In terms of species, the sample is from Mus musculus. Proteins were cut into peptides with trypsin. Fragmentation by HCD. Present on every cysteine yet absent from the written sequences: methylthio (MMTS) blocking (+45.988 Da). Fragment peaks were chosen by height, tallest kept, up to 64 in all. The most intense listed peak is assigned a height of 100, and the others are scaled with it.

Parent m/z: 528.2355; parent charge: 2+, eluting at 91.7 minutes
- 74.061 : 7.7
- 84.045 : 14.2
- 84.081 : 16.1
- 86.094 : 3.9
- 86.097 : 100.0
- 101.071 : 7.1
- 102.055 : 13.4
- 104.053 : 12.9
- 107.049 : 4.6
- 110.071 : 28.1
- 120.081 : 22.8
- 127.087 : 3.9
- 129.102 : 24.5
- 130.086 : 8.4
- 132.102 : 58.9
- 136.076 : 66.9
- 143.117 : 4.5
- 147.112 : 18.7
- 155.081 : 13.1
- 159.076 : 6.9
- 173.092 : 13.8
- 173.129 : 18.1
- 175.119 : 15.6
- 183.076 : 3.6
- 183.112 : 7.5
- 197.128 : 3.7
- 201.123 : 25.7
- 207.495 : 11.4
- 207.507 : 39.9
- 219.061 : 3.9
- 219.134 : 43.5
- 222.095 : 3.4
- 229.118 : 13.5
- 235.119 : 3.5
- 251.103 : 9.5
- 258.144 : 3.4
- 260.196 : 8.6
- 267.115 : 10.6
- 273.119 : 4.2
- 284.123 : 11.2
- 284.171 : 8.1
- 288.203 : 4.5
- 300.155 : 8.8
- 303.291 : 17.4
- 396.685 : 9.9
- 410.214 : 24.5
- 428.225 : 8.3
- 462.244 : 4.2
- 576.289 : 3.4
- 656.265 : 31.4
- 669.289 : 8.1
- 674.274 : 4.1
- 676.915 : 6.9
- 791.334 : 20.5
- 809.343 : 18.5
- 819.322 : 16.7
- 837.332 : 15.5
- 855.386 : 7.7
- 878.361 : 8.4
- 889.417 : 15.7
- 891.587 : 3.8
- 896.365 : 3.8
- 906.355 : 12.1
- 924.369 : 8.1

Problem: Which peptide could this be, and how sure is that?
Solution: EAARPCYSL
Match probability: 99%
Runners-up: nothing close

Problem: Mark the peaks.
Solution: y1 = 132.102 | y2 = 219.134 | y7 = 855.386 | b4 = 428.225 | b6 = 674.274 | b7 = 837.332 | b8 = 924.369 | y2-H2O = 201.123 | b2-H2O = 183.076 | b4-H2O = 410.214 | b6-H2O = 656.265 | b7-H2O = 819.322 | b8-H2O = 906.355 | a1 = 102.055 | a2 = 173.092 | a7 = 809.343 | internal-YS = 251.103 | immonium E-H2O = 84.045 | immonium L/I = 86.097 | immonium Y = 136.076

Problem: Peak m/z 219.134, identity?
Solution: The ion y2 accounts for m/z 219.134: the last 2 residues (SL), charge 1+.

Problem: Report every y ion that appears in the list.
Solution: y1, y2 and y7.

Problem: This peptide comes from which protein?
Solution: Myb-binding protein 1A (Mybbp1a, Q7TPV4), residues 84 to 92.